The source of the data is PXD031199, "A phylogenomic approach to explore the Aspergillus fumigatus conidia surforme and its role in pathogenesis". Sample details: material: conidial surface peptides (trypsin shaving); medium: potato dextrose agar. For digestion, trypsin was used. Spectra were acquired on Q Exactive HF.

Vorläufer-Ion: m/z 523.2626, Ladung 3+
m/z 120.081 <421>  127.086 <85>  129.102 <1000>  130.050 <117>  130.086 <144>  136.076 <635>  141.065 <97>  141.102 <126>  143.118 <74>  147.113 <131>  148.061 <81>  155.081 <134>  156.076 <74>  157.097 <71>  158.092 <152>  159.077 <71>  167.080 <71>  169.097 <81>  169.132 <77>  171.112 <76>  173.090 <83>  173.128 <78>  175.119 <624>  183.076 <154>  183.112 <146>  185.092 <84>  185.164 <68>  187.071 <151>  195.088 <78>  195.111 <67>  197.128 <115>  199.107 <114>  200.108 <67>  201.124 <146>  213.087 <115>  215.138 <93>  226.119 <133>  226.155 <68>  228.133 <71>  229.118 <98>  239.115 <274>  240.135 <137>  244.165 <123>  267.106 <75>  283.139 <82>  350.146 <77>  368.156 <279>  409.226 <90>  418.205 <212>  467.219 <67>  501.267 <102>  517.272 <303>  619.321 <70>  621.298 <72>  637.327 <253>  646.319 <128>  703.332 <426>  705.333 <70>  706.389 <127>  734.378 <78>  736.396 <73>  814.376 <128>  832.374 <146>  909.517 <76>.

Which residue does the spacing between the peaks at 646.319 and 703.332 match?
A difference of 57.013 is observed; it matches glycine (G), residue mass 57.021.

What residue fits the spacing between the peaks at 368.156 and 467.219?
Gap 99.063: valine (V), residue mass 99.068.

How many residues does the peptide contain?
Residue count: 14.

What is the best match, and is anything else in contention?
THEVGIVEGEVQDR
Confidence: 99%

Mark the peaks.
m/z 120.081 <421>[unknown]  127.086 <85>[unknown]  129.102 <1000>[unknown]  130.050 <117>[unknown]  130.086 <144>[unknown]  136.076 <635>[unknown]  141.065 <97>[unknown]  141.102 <126>[unknown]  143.118 <74>[unknown]  147.113 <131>[unknown]  148.061 <81>[unknown]  155.081 <134>[unknown]  156.076 <74>[unknown]  157.097 <71>[unknown]  158.092 <152>[y1-NH3]  159.077 <71>[unknown]  167.080 <71>[unknown]  169.097 <81>[unknown]  169.132 <77>[unknown]  171.112 <76>[unknown]  173.090 <83>[unknown]  173.128 <78>[unknown]  175.119 <624>[y1]  183.076 <154>[unknown]  183.112 <146>[unknown]  185.092 <84>[unknown]  185.164 <68>[unknown]  187.071 <151>[unknown]  195.088 <78>[unknown]  195.111 <67>[unknown]  197.128 <115>[unknown]  199.107 <114>[unknown]  200.108 <67>[unknown]  201.124 <146>[unknown]  213.087 <115>[unknown]  215.138 <93>[unknown]  226.119 <133>[unknown]  226.155 <68>[unknown]  228.133 <71>[unknown]  229.118 <98>[unknown]  239.115 <274>[b2]  240.135 <137>[unknown]  244.165 <123>[unknown]  267.106 <75>[unknown]  283.139 <82>[unknown]  350.146 <77>[b3-H2O]  368.156 <279>[b3]  409.226 <90>[unknown]  418.205 <212>[y3]  467.219 <67>[b4]  501.267 <102>[unknown]  517.272 <303>[y4]  619.321 <70>[b6-H2O]  621.298 <72>[unknown]  637.327 <253>[b6]  646.319 <128>[y5]  703.332 <426>[y6]  705.333 <70>[unknown]  706.389 <127>[unknown]  734.378 <78>[unknown]  736.396 <73>[b7]  814.376 <128>[y7-H2O]  832.374 <146>[y7]  909.517 <76>[unknown].

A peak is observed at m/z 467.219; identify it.
The peak at m/z 467.219 is b4: the first 4 residues (THEV), charge 1+.

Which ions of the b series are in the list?
b2, b3, b4, b6 and b7.